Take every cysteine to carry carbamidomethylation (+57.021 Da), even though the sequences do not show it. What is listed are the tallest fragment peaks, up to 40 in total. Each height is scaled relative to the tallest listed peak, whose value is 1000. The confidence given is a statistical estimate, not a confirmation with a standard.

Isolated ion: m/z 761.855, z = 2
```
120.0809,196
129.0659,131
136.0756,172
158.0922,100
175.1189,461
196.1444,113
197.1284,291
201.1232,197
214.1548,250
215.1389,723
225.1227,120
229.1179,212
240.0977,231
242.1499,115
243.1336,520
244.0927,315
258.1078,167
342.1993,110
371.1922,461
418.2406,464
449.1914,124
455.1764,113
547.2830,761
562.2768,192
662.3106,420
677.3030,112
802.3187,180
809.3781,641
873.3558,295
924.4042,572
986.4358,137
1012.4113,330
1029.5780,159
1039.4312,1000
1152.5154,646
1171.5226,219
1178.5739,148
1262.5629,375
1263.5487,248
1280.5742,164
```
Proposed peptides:
* LEQLDDFDEGSVR [99%]
Modified residues: none | Molecular formula: C64H99N17O26 | Monoisotopic mass: 1521.6947 Da | Bond coverage: 9 of 12 | Observed mass: 1521.695 Da | Order not fixed by the main ion series: L1-E2, G10-V12
Assignments: 1039.4312 y9, 547.2830 y5, 215.1389 a2, 1152.5154 y10, 809.3781 y7, 924.4042 y8, 243.1336 b2, 418.2406 y4, 371.1922 b3, 175.1189 y1, 662.3106 y6, 1262.5629 y11-H2O, 214.1548 QL-CO internal, 1263.5487 y11-NH3, 240.0977 EQ-H2O internal, 229.1179 LD internal, 201.1232 LD-CO internal, 120.0809 immonium F, 258.1078 EQ internal, 1280.5742 y11, 225.1227 b2-H2O, 242.1499 QL internal, 158.0922 y1-NH3

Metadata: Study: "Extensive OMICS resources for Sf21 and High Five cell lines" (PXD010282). Species listed for the study: Spodoptera frugiperda and Trichoplusia ni. Digestion protease: trypsin. Where isotope peaks gave a fragment's charge, it was converted to its singly charged m/z.